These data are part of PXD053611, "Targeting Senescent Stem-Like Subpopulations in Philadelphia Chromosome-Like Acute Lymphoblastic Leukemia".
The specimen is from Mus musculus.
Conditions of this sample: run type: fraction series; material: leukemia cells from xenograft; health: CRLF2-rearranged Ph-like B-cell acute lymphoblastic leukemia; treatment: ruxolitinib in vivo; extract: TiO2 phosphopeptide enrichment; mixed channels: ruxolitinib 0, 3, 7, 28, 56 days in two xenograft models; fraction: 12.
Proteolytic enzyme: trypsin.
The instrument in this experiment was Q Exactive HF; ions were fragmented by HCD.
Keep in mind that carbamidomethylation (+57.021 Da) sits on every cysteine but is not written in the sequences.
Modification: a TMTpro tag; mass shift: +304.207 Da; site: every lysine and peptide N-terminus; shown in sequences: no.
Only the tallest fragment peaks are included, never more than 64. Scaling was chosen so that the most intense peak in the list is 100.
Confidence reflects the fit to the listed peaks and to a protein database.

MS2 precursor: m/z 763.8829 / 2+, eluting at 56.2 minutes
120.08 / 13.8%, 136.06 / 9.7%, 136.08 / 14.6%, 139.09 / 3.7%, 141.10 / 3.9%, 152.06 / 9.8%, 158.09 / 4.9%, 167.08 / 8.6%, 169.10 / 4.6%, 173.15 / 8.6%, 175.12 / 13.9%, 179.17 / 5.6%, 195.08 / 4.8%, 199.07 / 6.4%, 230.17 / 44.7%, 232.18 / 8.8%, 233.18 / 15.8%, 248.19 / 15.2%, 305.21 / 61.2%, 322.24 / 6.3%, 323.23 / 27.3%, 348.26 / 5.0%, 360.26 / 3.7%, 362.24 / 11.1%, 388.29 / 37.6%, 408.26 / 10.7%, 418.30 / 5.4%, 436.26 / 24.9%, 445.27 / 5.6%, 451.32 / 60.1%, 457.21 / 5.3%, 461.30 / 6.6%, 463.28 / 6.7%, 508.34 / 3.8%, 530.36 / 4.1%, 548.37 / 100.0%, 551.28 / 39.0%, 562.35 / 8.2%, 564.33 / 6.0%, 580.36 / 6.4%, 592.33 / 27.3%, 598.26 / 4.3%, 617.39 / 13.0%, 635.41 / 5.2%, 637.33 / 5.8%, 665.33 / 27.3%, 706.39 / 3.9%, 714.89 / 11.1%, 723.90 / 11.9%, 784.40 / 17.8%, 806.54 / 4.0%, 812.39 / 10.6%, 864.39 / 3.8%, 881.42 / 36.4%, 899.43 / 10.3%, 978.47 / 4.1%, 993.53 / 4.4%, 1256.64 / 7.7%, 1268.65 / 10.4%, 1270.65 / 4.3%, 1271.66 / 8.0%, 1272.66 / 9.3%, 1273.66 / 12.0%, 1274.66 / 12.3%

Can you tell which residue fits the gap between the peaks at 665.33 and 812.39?
The interval measures 147.06 and matches phenylalanine (F), residue mass 147.07.

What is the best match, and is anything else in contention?
- MDNFS(ph)PK, confident

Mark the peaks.
120.08 [immonium F], 305.21 [tag ion], 408.26 [a1], 436.26 [b1], 451.32 [y1], 530.36 [y2-H2O], 548.37 [y2], 551.28 [b2], 617.39 [y3-H3PO4], 637.33 [a3], 665.33 [b3], 714.89 [prec-H3PO4(2+)], 784.40 [a4], 812.39 [b4], 881.42 [b5-H3PO4], 978.47 [b6-H3PO4], 993.53 [y6-H3PO4]